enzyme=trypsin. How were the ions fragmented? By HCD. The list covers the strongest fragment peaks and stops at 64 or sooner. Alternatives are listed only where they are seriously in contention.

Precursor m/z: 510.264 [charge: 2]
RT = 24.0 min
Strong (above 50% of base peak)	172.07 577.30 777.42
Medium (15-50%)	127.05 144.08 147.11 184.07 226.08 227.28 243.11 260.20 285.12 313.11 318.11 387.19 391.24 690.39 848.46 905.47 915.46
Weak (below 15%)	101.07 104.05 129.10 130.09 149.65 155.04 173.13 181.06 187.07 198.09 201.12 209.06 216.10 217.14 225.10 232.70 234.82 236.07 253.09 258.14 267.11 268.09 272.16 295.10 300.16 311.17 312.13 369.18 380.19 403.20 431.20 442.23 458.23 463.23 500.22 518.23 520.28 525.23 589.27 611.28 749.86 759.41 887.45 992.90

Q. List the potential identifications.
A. NGASLGEMIK - 0.99

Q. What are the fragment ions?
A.
* 577.30 = y5
* 777.42 = y7
* 172.07 = b2
* 243.11 = b3
* 226.08 = b3-NH3
* 144.08 = a2
* 690.39 = y6
* 147.11 = y1
* 391.24 = y3
* 318.11 = GEM internal
* 905.47 = y9
* 260.20 = y2
* 848.46 = y8
* 387.19 = SLGE internal
* 313.11 = b4-NH3
* 130.09 = y1-NH3
* 431.20 = LGEM internal
* 173.13 = SL-CO internal
* 104.05 = M immonium
* 198.09 = GAS-H2O internal
* 129.10 = y1-H2O
* 520.28 = y4
* 300.16 = LGE internal
* 312.13 = b4-H2O
* 258.14 = SLG internal
* 187.07 = GE internal
* 201.12 = SL internal
* 759.41 = y7-H2O
* 225.10 = b3-H2O
* 155.04 = b2-NH3
* 216.10 = GAS internal
* 611.28 = b7-H2O
* 272.16 = ASL internal

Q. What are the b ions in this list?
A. b2 and b3.

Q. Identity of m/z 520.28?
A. The peak at m/z 520.28 is y4: the last 4 residues (EMIK), charge 1+.

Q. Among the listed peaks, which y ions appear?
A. y1, y2, y3, y4, y5, y6, y7, y8 and y9.

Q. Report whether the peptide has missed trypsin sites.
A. None.